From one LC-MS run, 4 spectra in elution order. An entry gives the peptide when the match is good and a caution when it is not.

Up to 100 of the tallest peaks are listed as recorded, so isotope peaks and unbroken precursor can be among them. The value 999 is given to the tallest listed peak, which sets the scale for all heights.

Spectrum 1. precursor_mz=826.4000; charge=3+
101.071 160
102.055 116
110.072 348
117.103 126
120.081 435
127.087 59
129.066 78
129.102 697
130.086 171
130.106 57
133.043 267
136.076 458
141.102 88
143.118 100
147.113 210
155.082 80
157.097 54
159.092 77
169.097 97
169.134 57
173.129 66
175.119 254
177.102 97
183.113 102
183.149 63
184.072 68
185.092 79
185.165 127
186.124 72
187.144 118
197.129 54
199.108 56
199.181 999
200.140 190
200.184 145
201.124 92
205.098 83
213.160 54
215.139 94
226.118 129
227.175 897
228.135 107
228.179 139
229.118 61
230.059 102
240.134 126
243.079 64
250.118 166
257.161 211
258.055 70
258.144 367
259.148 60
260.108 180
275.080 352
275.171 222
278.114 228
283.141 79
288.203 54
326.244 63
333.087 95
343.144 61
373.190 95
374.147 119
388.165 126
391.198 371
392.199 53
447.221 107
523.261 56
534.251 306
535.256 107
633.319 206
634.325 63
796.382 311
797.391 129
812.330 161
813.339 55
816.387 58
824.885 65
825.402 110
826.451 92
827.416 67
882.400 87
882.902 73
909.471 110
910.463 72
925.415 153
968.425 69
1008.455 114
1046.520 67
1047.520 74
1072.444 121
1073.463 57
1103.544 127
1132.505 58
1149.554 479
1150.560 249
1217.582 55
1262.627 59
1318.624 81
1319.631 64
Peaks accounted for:
mz,ion
147.113,y1+
275.171,y2+
447.221,y4+
534.251,y5+
633.319,y6+
796.382,y7+
909.471,y8+
1046.520,y9+
1103.544,y10+
1217.582,y11+
1318.624,y12+
882.400,y16++
227.175,b2+
326.244,b3+
129.102,y1-H2O+
130.086,y1-NH3+
257.161,y2-H2O+
258.144,y2-NH3+
816.387,y15-NH3++
199.181,a2+
333.087,internal-DGC[+57.0215]
373.190,internal-LVC[+57.0215]
101.071,Imm-Q
110.072,Imm-H
133.043,Imm-C(cam)
136.076,Imm-Y
130.106,y1-H2O+ isotope
200.184,a2+ isotope
228.179,b2+ isotope
259.148,y2-NH3+ isotope
535.256,y5+ isotope
634.325,y6+ isotope
797.391,y7+ isotope
882.902,y16++ isotope
1047.520,y9+ isotope
1319.631,y12+ isotope
Best hit: LLVC[+57.0215]N[+0.9840]IDGC[+57.0215]LTNGHIYVSGDQK [probable, 90%]; or LLVC[+57.0215]NIDGC[+57.0215]LTNGHIYVSGDQK via the M+1 peak [unlikely, 10%]
Molecular formula: C105H169N29O36S2; Explained intensity: 51%; Backbone bonds with an ion: 14 of 21; Source protein: N-acylneuraminate cytidylyltransferase (CMAS, Q8NFW8); Precursor neutral mass: 2476.178 Da

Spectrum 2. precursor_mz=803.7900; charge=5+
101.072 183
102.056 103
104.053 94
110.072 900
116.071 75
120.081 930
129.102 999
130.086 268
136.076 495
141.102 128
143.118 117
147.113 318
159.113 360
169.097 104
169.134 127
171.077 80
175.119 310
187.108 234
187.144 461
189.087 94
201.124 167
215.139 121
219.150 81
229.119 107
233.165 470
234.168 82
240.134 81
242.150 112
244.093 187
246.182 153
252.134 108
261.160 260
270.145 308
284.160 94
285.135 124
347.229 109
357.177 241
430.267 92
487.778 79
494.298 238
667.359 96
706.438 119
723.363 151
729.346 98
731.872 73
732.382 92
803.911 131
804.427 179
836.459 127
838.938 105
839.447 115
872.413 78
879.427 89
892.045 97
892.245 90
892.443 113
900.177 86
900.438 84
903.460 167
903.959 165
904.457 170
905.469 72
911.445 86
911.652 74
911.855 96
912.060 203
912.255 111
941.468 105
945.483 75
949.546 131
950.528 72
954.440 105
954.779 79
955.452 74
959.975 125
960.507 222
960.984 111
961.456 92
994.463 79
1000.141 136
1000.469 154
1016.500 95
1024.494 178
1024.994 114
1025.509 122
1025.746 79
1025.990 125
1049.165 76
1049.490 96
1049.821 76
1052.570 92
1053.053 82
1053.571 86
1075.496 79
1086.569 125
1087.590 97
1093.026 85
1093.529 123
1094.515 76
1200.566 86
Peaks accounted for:
mz,ion
147.113,y1+
246.182,y2+
347.229,y3+
494.298,y4+
723.363,y6+
836.459,y7+
949.546,y8+
1024.494,y17++
187.108,b2+
1093.026,b19++
129.102,y1-H2O+
130.086,y1-NH3+
169.097,b2-H2O+
270.145,b3-H2O+
159.113,a2+
357.177,internal-LNE
102.056,Imm-E
110.072,Imm-H
120.081,Imm-F
1024.994,y17++ isotope
1093.529,b19++ isotope
Best hit: VSTLQ[+0.9840]DLLFHSDC[+57.0215]VTLHC[+57.0215]GLNEHNHHLINDFTVK [likely, 70%]; or VSTLQDLLFHSDC[+57.0215]VTLHC[+57.0215]GLNEHNHHLINDFTVK via the M+1 peak [unlikely, 15%]
Source protein: C-terminal-binding protein 1 (CTBP1, Q13363); Precursor neutral mass: 4013.914 Da

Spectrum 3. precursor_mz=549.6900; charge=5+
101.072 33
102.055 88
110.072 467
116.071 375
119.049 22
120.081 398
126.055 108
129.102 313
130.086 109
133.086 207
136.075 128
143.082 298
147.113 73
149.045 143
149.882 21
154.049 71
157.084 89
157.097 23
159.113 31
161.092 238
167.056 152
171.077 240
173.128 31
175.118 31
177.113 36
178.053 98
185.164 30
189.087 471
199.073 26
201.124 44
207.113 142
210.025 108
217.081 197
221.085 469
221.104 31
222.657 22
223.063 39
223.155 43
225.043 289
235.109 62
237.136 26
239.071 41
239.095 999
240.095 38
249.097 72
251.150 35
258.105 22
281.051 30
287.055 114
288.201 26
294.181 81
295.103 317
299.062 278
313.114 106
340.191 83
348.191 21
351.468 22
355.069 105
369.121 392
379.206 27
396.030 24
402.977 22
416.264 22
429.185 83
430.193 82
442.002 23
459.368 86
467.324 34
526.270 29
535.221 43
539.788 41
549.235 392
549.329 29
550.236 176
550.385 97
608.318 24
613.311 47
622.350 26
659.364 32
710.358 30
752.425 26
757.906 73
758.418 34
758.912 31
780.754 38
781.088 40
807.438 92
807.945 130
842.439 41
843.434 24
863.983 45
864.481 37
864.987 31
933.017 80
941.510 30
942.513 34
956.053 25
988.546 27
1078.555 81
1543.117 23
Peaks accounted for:
mz,ion
147.113,y1+
294.181,y2+
842.439,y6+
941.510,y7+
539.788,y8++
608.318,y9++
757.906,y12++
807.438,y13++
863.983,y14++
189.087,b2+
129.102,y1-H2O+
130.086,y1-NH3+
171.077,b2-H2O+
161.092,a2+
348.191,internal-SFI
379.206,internal-IQH
101.072,Imm-Q
102.055,Imm-E
110.072,Imm-H
120.081,Imm-F
136.075,Imm-Y
807.945,y13++ isotope
864.481,y14++ isotope
864.987,y14++ 2nd isotope
942.513,y7+ isotope
Best hit: STSESFIQHIVSLVHHVKEQYFK via the M+1 peak [probable, 90%]
Molecular formula: C126H191N33O36; Explained intensity: 30%; Backbone bonds with an ion: 10 of 22; Source protein: Bcl-2-associated transcription factor 1 (BCLAF1, Q9NYF8); Precursor neutral mass: 2743.414 Da (M+1 peak)

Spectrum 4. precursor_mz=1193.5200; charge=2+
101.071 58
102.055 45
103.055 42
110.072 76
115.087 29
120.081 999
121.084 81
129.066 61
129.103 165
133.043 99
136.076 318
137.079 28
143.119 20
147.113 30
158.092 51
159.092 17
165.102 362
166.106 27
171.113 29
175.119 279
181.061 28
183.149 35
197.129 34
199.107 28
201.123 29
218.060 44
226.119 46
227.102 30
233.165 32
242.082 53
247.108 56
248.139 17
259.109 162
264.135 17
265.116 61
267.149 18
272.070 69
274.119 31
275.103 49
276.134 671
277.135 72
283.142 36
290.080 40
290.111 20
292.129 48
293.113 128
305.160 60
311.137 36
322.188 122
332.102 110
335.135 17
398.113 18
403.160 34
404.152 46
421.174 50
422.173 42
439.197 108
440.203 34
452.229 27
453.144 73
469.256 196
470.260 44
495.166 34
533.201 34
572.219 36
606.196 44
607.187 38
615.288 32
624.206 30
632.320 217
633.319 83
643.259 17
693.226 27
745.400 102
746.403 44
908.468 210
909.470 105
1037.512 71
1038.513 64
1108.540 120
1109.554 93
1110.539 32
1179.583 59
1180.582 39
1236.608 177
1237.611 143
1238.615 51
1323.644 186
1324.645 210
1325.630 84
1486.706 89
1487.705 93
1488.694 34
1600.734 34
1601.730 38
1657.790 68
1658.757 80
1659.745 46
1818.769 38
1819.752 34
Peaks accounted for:
mz,ion
175.119,y1+
322.188,y2+
469.256,y3+
632.320,y4+
745.400,y5+
908.468,y6+
1037.512,y7+
1108.540,y8+
1179.583,y9+
1236.608,y10+
1323.644,y11+
1486.706,y12+
1600.734,y13+
276.134,b2+
439.197,b3+
158.092,y1-NH3+
305.160,y2-NH3+
452.229,y3-NH3+
615.288,y4-NH3+
259.109,b2-NH3+
248.139,a2+
129.066,internal-GA
218.060,internal-C[+57.0215]G
264.135,internal-QY-CO
265.116,internal-YE-CO
272.070,internal-EC[+57.0215]-H2O
275.103,internal-YE-H2O
290.080,internal-EC[+57.0215]
292.129,internal-QY
293.113,internal-YE
311.137,internal-YF
332.102,internal-C[+57.0215]GN
335.135,internal-GNY
403.160,internal-QYE-H2O
421.174,internal-QYE
453.144,internal-YEC[+57.0215]
495.166,internal-C[+57.0215]GNY
101.071,Imm-Q
102.055,Imm-E
120.081,Imm-F
133.043,Imm-C(cam)
136.076,Imm-Y
121.084,Imm-F isotope
137.079,Imm-Y isotope
440.203,b3+ isotope
470.260,y3+ isotope
633.319,y4+ isotope
746.403,y5+ isotope
909.470,y6+ isotope
1038.513,y7+ isotope
1180.582,y9+ isotope
1237.611,y10+ isotope
1238.615,y10+ 2nd isotope
1324.645,y11+ isotope
1487.705,y12+ isotope
1601.730,y13+ isotope
Best hit: FQYEC[+57.0215]GNYSGAAEYLYFFR via the M+1 peak [probable, 85%]
Molecular formula: C112H145N25O32S; Explained intensity: 75%; Backbone bonds with an ion: 15 of 18; Source protein: Eukaryotic translation initiation factor 3 subunit E (EIF3E, P60228); Precursor neutral mass: 2385.025 Da (M+1 peak)

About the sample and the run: The origin of the sample is Homo sapiens. Conditions of this sample: material: peripheral blood mononuclear cells; treatment: inflammatory stimulation plus dexamethasone; extract: nuclear proteins; method: Q Exactive LC-MS/MS. Digestion enzyme: trypsin. Fragmented using HCD.